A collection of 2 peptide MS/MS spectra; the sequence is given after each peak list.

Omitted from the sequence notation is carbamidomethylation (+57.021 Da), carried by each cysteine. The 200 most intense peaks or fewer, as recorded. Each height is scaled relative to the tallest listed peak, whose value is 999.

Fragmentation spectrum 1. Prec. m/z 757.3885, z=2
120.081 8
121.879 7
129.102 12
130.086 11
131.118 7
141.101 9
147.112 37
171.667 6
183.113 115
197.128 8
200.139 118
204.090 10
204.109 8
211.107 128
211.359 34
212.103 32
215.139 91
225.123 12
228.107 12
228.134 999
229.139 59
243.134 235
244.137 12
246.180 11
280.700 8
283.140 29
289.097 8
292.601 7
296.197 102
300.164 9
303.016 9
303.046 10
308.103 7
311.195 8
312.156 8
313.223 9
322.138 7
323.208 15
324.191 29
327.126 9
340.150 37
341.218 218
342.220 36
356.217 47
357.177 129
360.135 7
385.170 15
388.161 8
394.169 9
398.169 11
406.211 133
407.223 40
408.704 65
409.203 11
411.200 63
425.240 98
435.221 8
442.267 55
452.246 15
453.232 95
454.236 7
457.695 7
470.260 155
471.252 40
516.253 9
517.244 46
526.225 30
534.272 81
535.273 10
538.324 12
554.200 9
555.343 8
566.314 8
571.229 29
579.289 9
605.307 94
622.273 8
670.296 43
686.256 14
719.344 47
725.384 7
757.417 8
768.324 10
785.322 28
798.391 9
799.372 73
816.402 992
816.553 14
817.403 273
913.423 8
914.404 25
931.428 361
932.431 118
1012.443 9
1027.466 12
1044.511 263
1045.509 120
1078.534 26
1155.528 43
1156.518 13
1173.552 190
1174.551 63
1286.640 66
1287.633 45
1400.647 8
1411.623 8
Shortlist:
- LNLEIDPNAQCVK, near certain, 99%
Backbone bonds with an ion: 11 of 12 | Termini: one end was not made by the enzyme
Fragment annotation: 129.102 is y1-H2O, 130.086 is y1-NH3, 147.112 is y1, 200.139 is a2, 211.107 is b2-NH3, 212.103 is PN internal, 215.139 is LE-CO internal, 225.123 is LE-H2O internal, 228.134 is b2, 229.139 is b2 13C, 243.134 is LE internal, 244.137 is LE internal 13C, 246.180 is y2, 283.140 is PNA internal, 289.097 is QC internal, 313.223 is a3, 323.208 is b3-H2O, 324.191 is b3-NH3, 341.218 is b3, 342.220 is b3 13C, 356.217 is LEI internal, 357.177 is NLE internal, 360.135 is AQC internal, 388.161 is QCV internal, 398.169 is DPNA internal, 406.211 is y3, 408.704 is y7(2+), 409.203 is y7(2+) 13C, 411.200 is PNAQ internal, 442.267 is a4, 452.246 is b4-H2O, 453.232 is b4-NH3, 454.236 is b4-NH3 13C, 470.260 is b4, 517.244 is y4-NH3, 534.272 is y4, 535.273 is y4 13C, 566.314 is b5-NH3, 571.229 is PNAQC internal, 605.307 is y5, 670.296 is PNAQCV internal, 719.344 is y6, 799.372 is y7-NH3, 816.402 is y7, 817.403 is y7 13C, 913.423 is y8-H2O, 914.404 is y8-NH3, 931.428 is y8, 932.431 is y8 13C, 1044.511 is y9, 1045.509 is y9 13C, 1173.552 is y10, 1174.551 is y10 13C, 1286.640 is y11, 1287.633 is y11 13C

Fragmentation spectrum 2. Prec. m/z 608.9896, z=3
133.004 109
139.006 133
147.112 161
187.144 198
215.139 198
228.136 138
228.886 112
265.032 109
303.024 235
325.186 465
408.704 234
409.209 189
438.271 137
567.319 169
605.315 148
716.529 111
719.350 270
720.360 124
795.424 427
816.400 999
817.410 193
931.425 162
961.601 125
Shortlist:
- LTPLNLEIDPNAQCVK, very likely, 90%
Backbone bonds with an ion: 5 of 15 | Termini: one end was not made by the enzyme
Fragment annotation: 147.112 is y1, 187.144 is a2, 215.139 is b2, 325.186 is PLN internal, 408.704 is y7(2+), 409.209 is y7(2+) 13C, 438.271 is PLNL internal, 719.350 is y6, 720.360 is y6 13C, 816.400 is y7, 817.410 is y7 13C, 931.425 is y8

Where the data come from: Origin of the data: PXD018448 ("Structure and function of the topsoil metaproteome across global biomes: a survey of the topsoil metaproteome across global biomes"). One composite topsoil sample per location was analysed. Soil proteins extracted by boiling in SDS buffer, run into SDS-PAGE as one gel slice per sample, in-gel reduction, alkylation and trypsin digestion, desalting; LC-MS/MS on a Q Exactive. Sample conditions: organism: soil microbial community; material: topsoil (0-10 cm, composite); extract: SDS boiling extraction, in-gel tryptic digest. Cleavage enzyme: trypsin. Setup: Q Exactive, HCD.